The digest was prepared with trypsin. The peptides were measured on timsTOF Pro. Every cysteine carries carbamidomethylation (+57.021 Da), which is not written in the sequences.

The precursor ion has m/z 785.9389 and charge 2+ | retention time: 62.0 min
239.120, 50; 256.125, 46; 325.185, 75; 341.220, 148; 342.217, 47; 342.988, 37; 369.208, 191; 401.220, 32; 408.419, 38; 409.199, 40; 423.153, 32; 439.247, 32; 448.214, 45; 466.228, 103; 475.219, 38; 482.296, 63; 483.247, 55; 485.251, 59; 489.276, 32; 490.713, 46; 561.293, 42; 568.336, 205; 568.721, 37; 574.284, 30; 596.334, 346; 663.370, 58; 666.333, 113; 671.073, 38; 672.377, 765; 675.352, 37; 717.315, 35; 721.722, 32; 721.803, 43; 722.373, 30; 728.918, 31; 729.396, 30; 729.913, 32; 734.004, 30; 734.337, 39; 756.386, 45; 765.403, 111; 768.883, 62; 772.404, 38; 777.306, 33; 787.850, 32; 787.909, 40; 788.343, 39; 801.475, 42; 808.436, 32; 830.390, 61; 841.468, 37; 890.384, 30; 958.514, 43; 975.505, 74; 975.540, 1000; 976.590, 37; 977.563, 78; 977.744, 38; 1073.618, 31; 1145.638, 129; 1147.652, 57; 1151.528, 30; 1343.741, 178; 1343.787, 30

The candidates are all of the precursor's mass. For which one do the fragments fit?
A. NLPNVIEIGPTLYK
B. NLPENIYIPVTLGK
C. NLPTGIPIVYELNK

Answer C: NLPTGIPIVYELNK. b and y ions matched to peaks: 4 for A, 4 for B and 10 for C.

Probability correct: 99%
Identified fragments: 666.333 is y(5), 765.403 is y(6), 975.540 is y(8), 1145.638 is y(10), 1343.741 is y(12), 672.377 is y(12)++, 728.918 is y(13)++, 325.185 is b(3), 483.247 is b(5), 596.334 is b(6), 958.514 is y(8)-NH3, 663.370 is y(12)-H2O++, 409.199 is b(4)-NH3, 466.228 is b(5)-NH3, 568.336 is a(6), 256.125 is internal-PTG, 369.208 is internal-LPTG